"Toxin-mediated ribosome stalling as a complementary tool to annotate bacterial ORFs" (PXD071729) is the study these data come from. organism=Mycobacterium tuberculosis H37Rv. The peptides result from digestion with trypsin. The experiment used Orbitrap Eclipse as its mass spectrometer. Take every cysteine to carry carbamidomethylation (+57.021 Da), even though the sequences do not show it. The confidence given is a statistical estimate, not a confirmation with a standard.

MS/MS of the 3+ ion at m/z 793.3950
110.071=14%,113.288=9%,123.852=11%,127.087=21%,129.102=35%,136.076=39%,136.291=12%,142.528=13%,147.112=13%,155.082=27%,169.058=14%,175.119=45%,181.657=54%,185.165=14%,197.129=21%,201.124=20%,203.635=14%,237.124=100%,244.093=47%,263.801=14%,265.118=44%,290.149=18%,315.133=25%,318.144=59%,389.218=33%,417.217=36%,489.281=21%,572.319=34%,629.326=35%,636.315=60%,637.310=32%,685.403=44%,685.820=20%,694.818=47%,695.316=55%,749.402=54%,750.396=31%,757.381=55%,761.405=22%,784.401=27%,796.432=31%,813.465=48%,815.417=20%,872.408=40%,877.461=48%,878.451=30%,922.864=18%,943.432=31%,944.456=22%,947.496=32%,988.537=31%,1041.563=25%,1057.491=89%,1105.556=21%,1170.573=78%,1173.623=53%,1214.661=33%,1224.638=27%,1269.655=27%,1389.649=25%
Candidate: TYLKDHDTEGLDIQIM(ox)SQVR 90%
PTMs: oxidation on M16
Molecular formula: C101H164N28O36S
Theoretical neutral mass: 2377.1584 Da
Error: +2.0 ppm
Backbone bonds with an ion: 8 of 19
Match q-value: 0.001
Observed mass: 2377.163 Da
Stretches of unproven order: T1-Y2, L3-L11, S17-V19
Annotation:
237.124 → a2
636.315 → y5
695.316 → b12(2+) 13C
749.402 → y6
813.465 → y7-64
877.461 → y7
694.818 → b12(2+)
175.119 → y1
265.118 → b2
685.403 → y6-64
136.076 → imm(Y)
629.326 → y11-18(2+)
572.319 → y5-64
637.310 → b11(2+)
1105.556 → y9
489.281 → y4
685.820 → b12-18(2+)
110.071 → imm(H)
Probable co-eluting peptide: GPYVINADGAPLEDR, charge 2, m/z 793.89; its peaks: b2 155.082, y2 290.149, b3 318.144, b4 417.217, y7 757.381, y8 872.408, y10 1057.491, y11 1170.573, y12 1269.655